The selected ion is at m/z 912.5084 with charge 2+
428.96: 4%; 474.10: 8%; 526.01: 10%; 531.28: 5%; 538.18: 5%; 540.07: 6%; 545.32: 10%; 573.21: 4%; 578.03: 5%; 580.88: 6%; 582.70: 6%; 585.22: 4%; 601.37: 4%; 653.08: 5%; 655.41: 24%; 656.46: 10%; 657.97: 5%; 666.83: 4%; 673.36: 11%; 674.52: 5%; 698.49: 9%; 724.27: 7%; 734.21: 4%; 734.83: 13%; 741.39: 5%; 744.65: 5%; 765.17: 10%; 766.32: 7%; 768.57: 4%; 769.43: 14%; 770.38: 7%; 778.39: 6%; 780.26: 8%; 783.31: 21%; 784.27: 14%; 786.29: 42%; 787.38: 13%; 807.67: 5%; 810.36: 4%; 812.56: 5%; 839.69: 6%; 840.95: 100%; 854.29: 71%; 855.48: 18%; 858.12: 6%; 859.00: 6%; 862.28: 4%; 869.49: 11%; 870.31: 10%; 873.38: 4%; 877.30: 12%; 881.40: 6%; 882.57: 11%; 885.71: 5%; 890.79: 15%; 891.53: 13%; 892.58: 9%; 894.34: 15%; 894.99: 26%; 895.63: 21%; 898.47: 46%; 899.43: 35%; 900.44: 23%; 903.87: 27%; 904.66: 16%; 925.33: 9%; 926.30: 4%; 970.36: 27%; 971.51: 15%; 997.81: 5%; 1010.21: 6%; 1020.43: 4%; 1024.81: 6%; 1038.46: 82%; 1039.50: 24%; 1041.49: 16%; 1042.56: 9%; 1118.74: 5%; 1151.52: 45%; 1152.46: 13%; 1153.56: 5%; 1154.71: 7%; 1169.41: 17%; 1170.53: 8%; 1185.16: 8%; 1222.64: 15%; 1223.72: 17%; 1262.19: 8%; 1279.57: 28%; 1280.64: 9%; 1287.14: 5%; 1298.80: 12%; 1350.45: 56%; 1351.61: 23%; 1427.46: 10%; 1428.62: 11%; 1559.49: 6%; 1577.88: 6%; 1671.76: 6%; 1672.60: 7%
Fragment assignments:
474.10: b5
545.32: b6
673.36: b7
674.52: b7 isotope
783.31: y6
786.29: b8
787.38: b8 isotope
854.29: y7
855.48: y7 isotope
881.40: b9-H2O
925.33: y8
926.30: y8 isotope
970.36: b10
971.51: b10 isotope
1020.43: y9-H2O
1038.46: y9
1039.50: y9 isotope
1041.49: b11
1042.56: b11 isotope
1151.52: y10
1152.46: y10 isotope
1169.41: b12
1170.53: b12 isotope
1279.57: y11
1280.64: y11 isotope
1350.45: y12
1351.61: y12 isotope
1577.88: y15
1671.76: b16
1672.60: b16 isotope
Hits: {"FVGGIAQIIAAQEEMLK(+6)": "99%"}
Mods: a heavy SILAC label on K17 | Calculated monoisotopic mass: 1822.9958 Da | Precursor error: +3.5 ppm | Share of listed intensity explained: 44% | Bond coverage: 10 of 16 | Organism: Mus musculus | Precursor neutral mass: 1823.002 Da

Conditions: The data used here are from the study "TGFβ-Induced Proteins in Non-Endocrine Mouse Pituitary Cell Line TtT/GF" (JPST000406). The origin of the sample is Mus musculus. The sample: strain: TtT/GF; material: cultured cells; silac mix: vehicle (light) and SB431542 TGFβ receptor I inhibitor (heavy); fraction: fraction 5. Cleavage enzyme: trypsin. Instrument of acquisition: LTQ Orbitrap. Low-resolution MS/MS; allow 0.5 m/z on fragment masses.